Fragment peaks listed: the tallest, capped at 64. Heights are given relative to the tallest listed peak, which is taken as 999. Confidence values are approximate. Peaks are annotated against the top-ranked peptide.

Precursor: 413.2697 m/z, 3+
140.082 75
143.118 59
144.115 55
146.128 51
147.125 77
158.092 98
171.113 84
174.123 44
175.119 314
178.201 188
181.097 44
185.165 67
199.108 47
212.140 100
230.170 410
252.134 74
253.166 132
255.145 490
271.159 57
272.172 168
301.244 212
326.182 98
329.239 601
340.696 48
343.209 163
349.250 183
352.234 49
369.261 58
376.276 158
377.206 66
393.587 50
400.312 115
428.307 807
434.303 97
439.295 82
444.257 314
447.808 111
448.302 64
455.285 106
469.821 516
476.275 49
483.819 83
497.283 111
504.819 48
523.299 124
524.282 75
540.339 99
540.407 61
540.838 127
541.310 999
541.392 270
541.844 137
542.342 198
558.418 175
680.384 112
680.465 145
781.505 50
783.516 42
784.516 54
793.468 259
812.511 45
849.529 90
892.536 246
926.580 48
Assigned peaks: y1 = 175.119 | y2 = 272.172 | y3 = 343.209 | y4 = 444.257 | y5 = 541.310 | y5^2+ = 271.159 | y8^2+ = 455.285 | b1 = 329.239 | b2 = 428.307 | b3 = 541.392 | b4^2+ = 349.250 | b6^2+ = 448.302 | b7^2+ = 483.819 | y1-NH3 = 158.092 | y2-NH3 = 255.145 | y3-NH3 = 326.182 | y5-H2O = 523.299 | y5-NH3 = 524.282 | y6-NH3 = 680.384 | y6-NH3^2+ = 340.696 | y7-NH3 = 793.468 | y8-NH3 = 892.536 | b4-NH3 = 680.465 | b6-H2O^2+ = 439.295 | a1 = 301.244 | a2 = 400.312 | int(PT-CO) = 171.113 | int(PT-H2O) = 181.097 | int(PT) = 199.108 | int(VLR) = 369.261 | whole tag = 230.170
Hits:
1) [TMT6plex]-VVLRPTAPR (prob. 0.99)
Formula: C53[13C]4H101N16[15N]O13; Explained intensity: 68%; Bonds covered: 8 of 8; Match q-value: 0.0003; Protein: Complement C4-B (C4b, P01029); Location: 1236-1244; Neutral mass: 1236.787 Da

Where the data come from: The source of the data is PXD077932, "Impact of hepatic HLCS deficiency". The sample is from Mus musculus. The sample: run type: fraction series; material: liver; genotype: Hlcs floxed; time: 24 h fasted; tmt mix: eGFP-injected control and iCre-injected Hlcs liver knockout; fraction: 8. enzyme=trypsin. MS/MS on Orbitrap Fusion Lumos, fragmentation by HCD.